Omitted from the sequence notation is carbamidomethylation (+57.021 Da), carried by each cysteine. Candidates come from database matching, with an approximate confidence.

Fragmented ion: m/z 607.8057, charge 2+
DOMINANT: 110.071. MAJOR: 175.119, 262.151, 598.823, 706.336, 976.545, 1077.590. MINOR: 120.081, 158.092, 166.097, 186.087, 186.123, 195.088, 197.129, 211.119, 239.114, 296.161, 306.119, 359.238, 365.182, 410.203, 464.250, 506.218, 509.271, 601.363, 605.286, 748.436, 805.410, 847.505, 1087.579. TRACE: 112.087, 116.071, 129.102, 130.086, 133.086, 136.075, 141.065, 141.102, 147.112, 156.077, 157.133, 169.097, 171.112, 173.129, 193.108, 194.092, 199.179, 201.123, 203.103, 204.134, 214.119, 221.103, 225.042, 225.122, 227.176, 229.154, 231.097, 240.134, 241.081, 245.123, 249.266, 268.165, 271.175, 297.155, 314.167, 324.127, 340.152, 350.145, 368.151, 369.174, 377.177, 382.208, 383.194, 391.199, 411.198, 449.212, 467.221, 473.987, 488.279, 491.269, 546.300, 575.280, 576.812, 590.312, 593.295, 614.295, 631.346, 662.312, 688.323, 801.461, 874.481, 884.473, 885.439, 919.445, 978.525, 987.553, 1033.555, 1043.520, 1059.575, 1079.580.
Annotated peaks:
y(1) +R	175.119
y(2) +S	262.151
y(3) +D	377.177
y(4) +E	506.218
y(5) +V	605.286
y(6) +T	706.336
y(7) +V	805.410
y(8) +N	919.445
b(2) +(pyro)-QL	225.122
b(3) +A	296.161
b(4) +N	410.203
b(5) +V	509.271
y(1)-NH3	158.092
y(2)-NH3	245.123
y(6)-H2O	688.323
b(6)-NH3	593.295
a(2)	197.129
a(3)	268.165
a(4)	382.208
immonium R-NH3	112.087
Rank 1: (pyro)-QLANVTVEDSR - firm
Elemental formula: C50H83N15O20
Monoisotopic mass: 1213.5939 Da
Intensity explained: 28%
Stretches of unproven order: Q1-L2

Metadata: Digestion enzyme: trypsin. Which instrument and fragmentation? Q Exactive and HCD.